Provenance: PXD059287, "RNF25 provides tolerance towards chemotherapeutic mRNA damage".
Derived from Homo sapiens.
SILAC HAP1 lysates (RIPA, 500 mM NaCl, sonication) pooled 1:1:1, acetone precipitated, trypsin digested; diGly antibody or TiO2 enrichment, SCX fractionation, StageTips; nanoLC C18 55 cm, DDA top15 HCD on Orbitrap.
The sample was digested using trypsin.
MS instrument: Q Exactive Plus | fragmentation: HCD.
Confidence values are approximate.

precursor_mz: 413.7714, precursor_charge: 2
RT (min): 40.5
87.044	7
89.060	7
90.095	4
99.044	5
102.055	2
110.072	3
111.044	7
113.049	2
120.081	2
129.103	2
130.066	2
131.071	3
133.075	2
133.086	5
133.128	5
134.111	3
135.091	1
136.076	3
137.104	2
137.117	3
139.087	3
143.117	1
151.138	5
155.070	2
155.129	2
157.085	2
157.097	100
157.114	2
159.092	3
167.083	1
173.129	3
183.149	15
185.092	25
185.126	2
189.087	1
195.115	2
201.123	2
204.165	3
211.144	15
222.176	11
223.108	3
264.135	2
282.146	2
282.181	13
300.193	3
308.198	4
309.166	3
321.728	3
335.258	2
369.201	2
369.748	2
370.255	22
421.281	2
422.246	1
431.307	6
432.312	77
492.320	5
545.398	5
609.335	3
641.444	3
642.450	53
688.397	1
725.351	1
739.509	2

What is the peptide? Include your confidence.
SPPIPLAK[Label:2H(4)], high, 99%

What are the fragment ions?
157.10 -> a2 | 432.31 -> y4 | 642.45 -> y6 | 185.09 -> b2 | 370.26 -> y7++ | 211.14 -> PI internal | 183.15 -> PI-CO internal | 282.18 -> PLA internal | 222.18 -> y2 | 133.13 -> y1-H2O | 151.14 -> y1 | 545.40 -> y5 | 492.32 -> PIPLA internal | 308.20 -> PPI internal | 134.11 -> y1-NH3 | 321.73 -> y6++ | 204.17 -> y2-H2O | 335.26 -> y3 | 421.28 -> PIPL internal | 282.15 -> b3 | 264.14 -> b3-H2O | 739.51 -> y7 | 167.08 -> b2-H2O

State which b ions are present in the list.
b2 and b3.